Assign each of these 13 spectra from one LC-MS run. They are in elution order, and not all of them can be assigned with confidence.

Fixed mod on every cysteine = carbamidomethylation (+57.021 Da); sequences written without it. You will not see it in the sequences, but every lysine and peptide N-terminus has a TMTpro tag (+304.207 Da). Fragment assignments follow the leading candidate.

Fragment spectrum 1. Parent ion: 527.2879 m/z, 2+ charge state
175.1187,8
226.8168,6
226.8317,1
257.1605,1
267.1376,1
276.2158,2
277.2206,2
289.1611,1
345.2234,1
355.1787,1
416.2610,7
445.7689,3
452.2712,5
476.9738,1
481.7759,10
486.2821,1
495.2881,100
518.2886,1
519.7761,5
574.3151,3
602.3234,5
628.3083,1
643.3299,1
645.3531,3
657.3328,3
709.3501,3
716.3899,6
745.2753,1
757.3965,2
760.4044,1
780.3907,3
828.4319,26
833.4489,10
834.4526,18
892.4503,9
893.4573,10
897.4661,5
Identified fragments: 175.1187 (y1 +R); 345.2234 (y3 +AV); 416.2610 (y4 +A); 602.3234 (y6 +GE); 709.3501 (b4); 780.3907 (b5 +A); 257.1605 (y2-NH3); 574.3151 (b3-CH4SO); 645.3531 (b4-CH4SO); 716.3899 (b5-CH4SO); 495.2881 (parent-CH4SO++)
Best hit: M[+15.9949]GEAAVR
Reliability: 90%
Precursor mass error: +0.3 ppm
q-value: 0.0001

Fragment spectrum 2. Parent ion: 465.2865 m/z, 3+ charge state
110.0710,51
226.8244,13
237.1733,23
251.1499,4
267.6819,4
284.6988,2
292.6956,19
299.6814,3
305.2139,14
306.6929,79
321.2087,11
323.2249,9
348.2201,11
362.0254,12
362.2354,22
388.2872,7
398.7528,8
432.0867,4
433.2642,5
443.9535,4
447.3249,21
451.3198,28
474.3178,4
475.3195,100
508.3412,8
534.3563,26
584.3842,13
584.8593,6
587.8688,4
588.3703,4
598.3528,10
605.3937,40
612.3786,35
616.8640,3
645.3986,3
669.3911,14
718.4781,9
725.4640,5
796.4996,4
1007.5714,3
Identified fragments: 451.3198 (y1 +K); 598.3528 (y2 +M[+15.9949]); 299.6814 (y2++); 669.3911 (y3 +A); 362.2354 (b1 +G); 475.3195 (b2 +I); 612.3786 (b3 +H); 306.6929 (b3++); 725.4640 (b4 +L); 796.4996 (b5 +A); 398.7528 (b5++); 534.3563 (y2-CH4SO); 267.6819 (y2-CH4SO++); 605.3937 (y3-CH4SO); 718.4781 (y4-CH4SO); 447.3249 (a2); 584.3842 (a3); 443.9535 (parent-CH4SO+++); 251.1499 (int IH); 110.0710 (imm H); 305.2139 (whole tag)
Best hit: GIHLAM[+15.9949]K
Reliability: 99%
Precursor mass error: -2.3 ppm
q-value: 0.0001

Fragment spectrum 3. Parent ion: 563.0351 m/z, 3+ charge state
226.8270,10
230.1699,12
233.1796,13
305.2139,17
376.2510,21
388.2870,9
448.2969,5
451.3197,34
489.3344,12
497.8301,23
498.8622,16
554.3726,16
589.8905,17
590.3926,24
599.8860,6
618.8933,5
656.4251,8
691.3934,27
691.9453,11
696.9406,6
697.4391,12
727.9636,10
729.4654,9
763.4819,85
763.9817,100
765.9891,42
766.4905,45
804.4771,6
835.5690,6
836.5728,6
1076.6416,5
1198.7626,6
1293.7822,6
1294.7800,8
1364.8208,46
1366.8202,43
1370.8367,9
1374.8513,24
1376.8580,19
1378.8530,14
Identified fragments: 451.3197 (y1 +K); 1198.7626 (y5); 599.8860 (y5++); 656.4251 (y6++ +I); 376.2510 (b1 +A); 489.3344 (b2 +I); 691.3934 (b4 +SD); 804.4771 (b5 +L); 618.8933 (b6++ +K); 305.2139 (whole tag)
Best hit: AISDLKK
Reliability: 99%
Precursor mass error: -1.6 ppm
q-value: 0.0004

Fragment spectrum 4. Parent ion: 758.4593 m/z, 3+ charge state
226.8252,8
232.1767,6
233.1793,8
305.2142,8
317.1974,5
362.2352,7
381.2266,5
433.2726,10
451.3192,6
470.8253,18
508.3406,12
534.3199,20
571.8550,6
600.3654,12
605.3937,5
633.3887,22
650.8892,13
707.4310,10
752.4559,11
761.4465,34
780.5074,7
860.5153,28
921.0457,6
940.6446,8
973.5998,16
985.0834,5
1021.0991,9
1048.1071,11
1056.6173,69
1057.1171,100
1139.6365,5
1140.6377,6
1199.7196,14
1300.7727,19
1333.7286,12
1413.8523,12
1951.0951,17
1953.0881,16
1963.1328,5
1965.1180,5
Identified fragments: 451.3192 (y1 +K); 508.3406 (y2 +G); 940.6446 (y3 +K); 470.8253 (y3++); 571.8550 (y5++ +SD); 1199.7196 (y6 +G); 600.3654 (y6++); 1300.7727 (y7 +T); 650.8892 (y7++); 1413.8523 (y8 +I); 707.4310 (y8++); 921.0457 (y12++); 362.2352 (b1 +G); 433.2726 (b2 +A); 534.3199 (b3 +T); 633.3887 (b4 +V); 761.4465 (b5 +Q); 860.5153 (b6 +V); 973.5998 (b7 +I); 1333.7286 (b11); 605.3937 (a4); 752.4559 (parent-H2O+++); 305.2142 (whole tag)
Best hit: GATVQVITGSDKGK
Reliability: 99%
Precursor mass error: -0.5 ppm
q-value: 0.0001

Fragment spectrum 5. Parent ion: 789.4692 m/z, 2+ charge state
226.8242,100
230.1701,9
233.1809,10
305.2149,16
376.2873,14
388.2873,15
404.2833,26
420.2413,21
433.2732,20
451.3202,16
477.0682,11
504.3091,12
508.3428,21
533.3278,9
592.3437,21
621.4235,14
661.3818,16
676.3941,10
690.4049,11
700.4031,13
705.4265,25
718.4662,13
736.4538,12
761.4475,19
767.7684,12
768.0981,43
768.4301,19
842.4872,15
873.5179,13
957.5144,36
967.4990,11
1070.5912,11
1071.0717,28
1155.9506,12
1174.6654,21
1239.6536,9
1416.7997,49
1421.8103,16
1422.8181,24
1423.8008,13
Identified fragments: 451.3202 (y1 +K); 508.3428 (y2 +G); 621.4235 (y3 +I); 736.4538 (y4 +D); 873.5179 (y5 +H); 1174.6654 (y8 +GML); 404.2833 (b1 +V); 592.3437 (b3 +GM); 705.4265 (b4 +L); 842.4872 (b5 +H); 957.5144 (b6 +D); 1070.5912 (b7 +I); 376.2873 (a1); 305.2149 (whole tag)
Best hit: VGMLHDIGK
Reliability: 99%
Precursor mass error: -1.1 ppm
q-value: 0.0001

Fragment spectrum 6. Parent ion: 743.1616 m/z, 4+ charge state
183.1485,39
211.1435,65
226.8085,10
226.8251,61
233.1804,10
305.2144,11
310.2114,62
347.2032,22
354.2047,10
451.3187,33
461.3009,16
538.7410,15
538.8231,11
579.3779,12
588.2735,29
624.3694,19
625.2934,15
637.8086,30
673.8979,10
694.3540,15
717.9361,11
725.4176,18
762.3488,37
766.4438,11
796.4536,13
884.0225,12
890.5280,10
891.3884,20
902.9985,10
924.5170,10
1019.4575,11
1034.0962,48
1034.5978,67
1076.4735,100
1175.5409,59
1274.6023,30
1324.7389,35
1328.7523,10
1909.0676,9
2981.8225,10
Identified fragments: 451.3187 (y1 +K); 673.8979 (y6++); 766.4438 (y8++ +NA); 902.9985 (y10++ +CL); 624.3694 (b3 +GYV); 725.4176 (b4 +T); 796.4536 (b5 +A); 924.5170 (b6 +Q); 305.2144 (whole tag)
Best hit: GYVTAQQICLNANKDSFK
Reliability: 90%
Precursor mass error: -3.0 ppm
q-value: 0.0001

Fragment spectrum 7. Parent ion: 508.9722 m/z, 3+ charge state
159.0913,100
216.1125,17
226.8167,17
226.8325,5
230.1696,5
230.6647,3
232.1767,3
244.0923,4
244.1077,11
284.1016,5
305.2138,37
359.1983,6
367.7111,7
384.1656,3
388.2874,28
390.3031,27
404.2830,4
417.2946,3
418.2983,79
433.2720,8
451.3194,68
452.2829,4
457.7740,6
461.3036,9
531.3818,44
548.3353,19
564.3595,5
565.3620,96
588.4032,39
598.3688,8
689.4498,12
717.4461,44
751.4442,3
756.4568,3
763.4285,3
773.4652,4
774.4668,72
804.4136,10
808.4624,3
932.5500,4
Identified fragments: 451.3194 (y1 +K); 565.3620 (y2 +N); 751.4442 (y3 +W); 808.4624 (y4 +G); 418.2983 (b1 +I); 531.3818 (b2 +I); 588.4032 (b3 +G); 717.4461 (b4 +E); 774.4668 (b5 +G); 548.3353 (y2-NH3); 367.7111 (y3-NH3++); 756.4568 (b5-H2O); 390.3031 (a1); 689.4498 (a4); 216.1125 (int GW-CO); 244.0923 (int GEG); 244.1077 (int GW); 159.0913 (imm W); 305.2138 (whole tag)
Best hit: IIGEGWNK
Reliability: 99%
Precursor mass error: -0.6 ppm
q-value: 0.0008

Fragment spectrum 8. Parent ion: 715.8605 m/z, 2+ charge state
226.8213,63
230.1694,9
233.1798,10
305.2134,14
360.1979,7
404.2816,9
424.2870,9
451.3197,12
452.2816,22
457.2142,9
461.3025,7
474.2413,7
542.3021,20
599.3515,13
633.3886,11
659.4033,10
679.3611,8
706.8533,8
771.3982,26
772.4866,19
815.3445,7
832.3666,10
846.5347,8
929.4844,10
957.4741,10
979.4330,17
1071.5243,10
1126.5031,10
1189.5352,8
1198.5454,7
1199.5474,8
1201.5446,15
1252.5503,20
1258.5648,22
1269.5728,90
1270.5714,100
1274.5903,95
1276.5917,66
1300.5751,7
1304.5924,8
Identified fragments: 360.1979 (y3 +QGR); 474.2413 (y4 +N); 832.3666 (y7 +DGW); 979.4330 (y8 +F); 452.2816 (b1 +F); 599.3515 (b2 +F); 771.3982 (b4 +DG); 957.4741 (b5 +W); 1071.5243 (b6 +N); 457.2142 (y4-NH3); 815.3445 (y7-NH3); 424.2870 (a1); 929.4844 (a5); 706.8533 (parent-H2O++); 305.2134 (whole tag)
Best hit: FFDGWNQGR
Reliability: 99%
Precursor mass error: +0.1 ppm
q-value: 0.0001

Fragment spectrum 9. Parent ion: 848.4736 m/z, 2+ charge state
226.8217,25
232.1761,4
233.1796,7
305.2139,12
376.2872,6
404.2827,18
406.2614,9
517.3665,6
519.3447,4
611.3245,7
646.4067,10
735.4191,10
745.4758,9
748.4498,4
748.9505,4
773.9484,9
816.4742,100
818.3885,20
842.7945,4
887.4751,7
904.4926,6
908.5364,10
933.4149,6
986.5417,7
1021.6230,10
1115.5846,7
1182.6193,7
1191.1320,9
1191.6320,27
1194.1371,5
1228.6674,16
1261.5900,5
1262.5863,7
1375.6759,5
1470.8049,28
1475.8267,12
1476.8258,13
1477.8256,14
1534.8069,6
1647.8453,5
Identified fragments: 404.2827 (b1 +V); 517.3665 (b2 +L); 646.4067 (b3 +E); 745.4758 (b4 +V); 908.5364 (b5 +Y); 1021.6230 (b6 +L); 611.3245 (y6-CH4SO); 887.4751 (y8-CH4SO); 986.5417 (y9-CH4SO); 1115.5846 (y10-CH4SO); 1228.6674 (y11-CH4SO); 376.2872 (a1); 816.4742 (parent-CH4SO++); 305.2139 (whole tag)
Best hit: VLEVYLPAQM[+15.9949]GR
Reliability: 90%
Precursor mass error: -1.4 ppm
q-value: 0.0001
Probable co-eluting peptide: TLTDKLTNIDNTWNQR/3 at m/z 847.80, with 519.3447 (b2); 735.4191 (b4); 818.3885 (y6); 933.4149 (y7); 1261.5900 (y10)

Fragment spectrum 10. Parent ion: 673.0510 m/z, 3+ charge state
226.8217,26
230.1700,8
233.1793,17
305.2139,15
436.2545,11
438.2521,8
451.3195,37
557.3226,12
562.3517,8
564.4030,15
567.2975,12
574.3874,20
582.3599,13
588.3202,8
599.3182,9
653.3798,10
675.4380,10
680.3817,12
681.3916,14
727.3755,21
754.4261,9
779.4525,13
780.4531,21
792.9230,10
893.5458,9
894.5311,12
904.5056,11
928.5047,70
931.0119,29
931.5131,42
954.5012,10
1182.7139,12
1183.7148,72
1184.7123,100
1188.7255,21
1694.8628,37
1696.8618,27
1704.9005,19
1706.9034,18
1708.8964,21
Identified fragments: 451.3195 (y1 +K); 582.3599 (y2 +M); 557.3226 (y6++); 562.3517 (b3 +GSL); 675.4380 (b4 +L); 904.5056 (b6 +ND); 588.3202 (b8++ +RD); 305.2139 (whole tag)
Best hit: GSLLNDRDLFMK
Reliability: 90%
Precursor mass error: -0.6 ppm
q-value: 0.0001

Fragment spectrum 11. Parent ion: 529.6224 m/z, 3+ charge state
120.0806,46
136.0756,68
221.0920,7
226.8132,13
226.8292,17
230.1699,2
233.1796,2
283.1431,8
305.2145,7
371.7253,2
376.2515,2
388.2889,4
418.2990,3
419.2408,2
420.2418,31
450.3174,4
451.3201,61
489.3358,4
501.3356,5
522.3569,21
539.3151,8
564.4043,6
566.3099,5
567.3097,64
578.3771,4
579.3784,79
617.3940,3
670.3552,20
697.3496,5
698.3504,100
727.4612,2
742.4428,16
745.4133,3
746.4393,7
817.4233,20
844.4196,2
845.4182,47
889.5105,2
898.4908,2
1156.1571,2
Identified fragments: 451.3201 (y1 +K); 522.3569 (y2 +A); 579.3784 (y3 +G); 742.4428 (y4 +Y); 371.7253 (y4++); 889.5105 (y5 +F); 420.2418 (b1 +D); 567.3097 (b2 +F); 698.3504 (b3 +M); 845.4182 (b4 +F); 539.3151 (a2); 670.3552 (a3); 817.4233 (a4); 221.0920 (int YG); 120.0806 (imm F); 136.0756 (imm Y); 305.2145 (whole tag)
Best hit: DFMFYGAK
Reliability: 99%
Precursor mass error: -0.4 ppm
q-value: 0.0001

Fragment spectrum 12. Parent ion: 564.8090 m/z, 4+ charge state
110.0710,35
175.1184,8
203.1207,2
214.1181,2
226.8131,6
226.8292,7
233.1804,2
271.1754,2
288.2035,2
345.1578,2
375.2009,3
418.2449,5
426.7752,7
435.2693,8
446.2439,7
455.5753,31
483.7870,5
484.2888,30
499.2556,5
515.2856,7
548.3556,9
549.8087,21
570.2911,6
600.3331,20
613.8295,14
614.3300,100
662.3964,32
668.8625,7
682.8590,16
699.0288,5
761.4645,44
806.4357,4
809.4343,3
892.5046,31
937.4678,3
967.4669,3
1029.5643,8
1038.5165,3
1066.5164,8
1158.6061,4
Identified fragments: 175.1184 (y1 +R); 288.2035 (y2 +I); 435.2693 (y3 +F); 548.3556 (y4 +I); 662.3964 (y5 +N); 761.4645 (y6 +V); 892.5046 (y7 +M); 1029.5643 (y8 +H); 515.2856 (y8++); 1158.6061 (y9 +E); 426.7752 (b2++ +KD); 484.2888 (b3++ +D); 549.8087 (b4++ +M); 614.3300 (b5++ +E); 682.8590 (b6++ +H); 455.5753 (b6+++); 499.2556 (b7+++ +M); 570.2911 (b9+++ +VN); 271.1754 (y2-NH3); 418.2449 (y3-NH3); 214.1181 (int VN); 345.1578 (int MVN); 375.2009 (int NIF); 110.0710 (imm H)
Best hit: KDDMEHMVNIFIR
Reliability: 99%
Precursor mass error: +0.8 ppm
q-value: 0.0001

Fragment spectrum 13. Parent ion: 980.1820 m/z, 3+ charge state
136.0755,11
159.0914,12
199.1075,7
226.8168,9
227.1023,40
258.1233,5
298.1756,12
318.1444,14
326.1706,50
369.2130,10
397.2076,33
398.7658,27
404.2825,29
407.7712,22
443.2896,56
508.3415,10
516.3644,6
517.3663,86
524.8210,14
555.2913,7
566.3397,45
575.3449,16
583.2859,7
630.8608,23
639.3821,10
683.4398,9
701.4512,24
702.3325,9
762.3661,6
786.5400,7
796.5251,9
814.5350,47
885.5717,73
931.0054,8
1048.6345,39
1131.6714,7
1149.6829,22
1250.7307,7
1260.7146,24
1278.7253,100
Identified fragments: 508.3415 (y2 +GK); 639.3821 (y3 +M); 136.0755 (imm Y)
Best hit: M[+15.9949]GVQFENNYILNQVETVMGK
Reliability: 60%

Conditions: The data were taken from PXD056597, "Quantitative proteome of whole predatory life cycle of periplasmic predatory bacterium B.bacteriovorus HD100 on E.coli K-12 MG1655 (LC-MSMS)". The biological source of the sample is Bdellovibrio bacteriovorus HD100. The sample: strain: HD100 and K-12 MG1655; material: cell pellet; genotype: wild type; medium: Ca/HEPES buffer. Proteins were digested with trypsin. Data acquired on Orbitrap Fusion Lumos.